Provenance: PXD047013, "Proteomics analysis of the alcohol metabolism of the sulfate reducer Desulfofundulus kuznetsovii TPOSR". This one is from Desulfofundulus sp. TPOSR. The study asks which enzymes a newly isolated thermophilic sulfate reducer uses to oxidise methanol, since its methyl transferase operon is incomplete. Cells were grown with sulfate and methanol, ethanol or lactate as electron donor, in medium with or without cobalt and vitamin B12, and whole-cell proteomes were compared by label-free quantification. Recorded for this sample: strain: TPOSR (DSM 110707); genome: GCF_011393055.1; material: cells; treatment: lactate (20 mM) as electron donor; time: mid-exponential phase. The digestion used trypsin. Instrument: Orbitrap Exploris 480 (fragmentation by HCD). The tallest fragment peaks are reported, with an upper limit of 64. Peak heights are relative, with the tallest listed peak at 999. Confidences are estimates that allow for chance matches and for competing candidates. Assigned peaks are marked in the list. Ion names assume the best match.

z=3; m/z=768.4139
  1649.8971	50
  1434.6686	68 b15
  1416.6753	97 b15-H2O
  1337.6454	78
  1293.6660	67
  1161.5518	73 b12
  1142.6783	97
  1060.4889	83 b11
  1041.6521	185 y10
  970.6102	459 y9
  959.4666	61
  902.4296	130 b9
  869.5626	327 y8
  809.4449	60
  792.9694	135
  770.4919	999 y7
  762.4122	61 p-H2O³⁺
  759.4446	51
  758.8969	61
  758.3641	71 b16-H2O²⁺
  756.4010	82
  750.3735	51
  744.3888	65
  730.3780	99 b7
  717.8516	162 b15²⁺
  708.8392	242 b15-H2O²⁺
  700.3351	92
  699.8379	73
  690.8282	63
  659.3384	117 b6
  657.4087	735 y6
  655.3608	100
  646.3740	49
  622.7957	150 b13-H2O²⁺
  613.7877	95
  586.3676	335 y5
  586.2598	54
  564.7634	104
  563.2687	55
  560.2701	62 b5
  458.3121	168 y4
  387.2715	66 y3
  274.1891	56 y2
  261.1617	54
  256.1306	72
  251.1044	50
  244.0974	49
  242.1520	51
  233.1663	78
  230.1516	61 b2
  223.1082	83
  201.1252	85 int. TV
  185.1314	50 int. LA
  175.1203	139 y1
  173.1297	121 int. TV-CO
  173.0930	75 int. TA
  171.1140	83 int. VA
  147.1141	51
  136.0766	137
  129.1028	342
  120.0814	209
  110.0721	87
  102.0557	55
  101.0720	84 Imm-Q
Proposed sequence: TKTNDVAGDGTTTATVLAQAIVR 99%
Modified residues: none
Chemical formula: C96H167N29O36
Precursor mass error: +3.0 ppm
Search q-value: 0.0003
Precursor neutral mass: 2302.220 Da
Specificity: one end was not made by the enzyme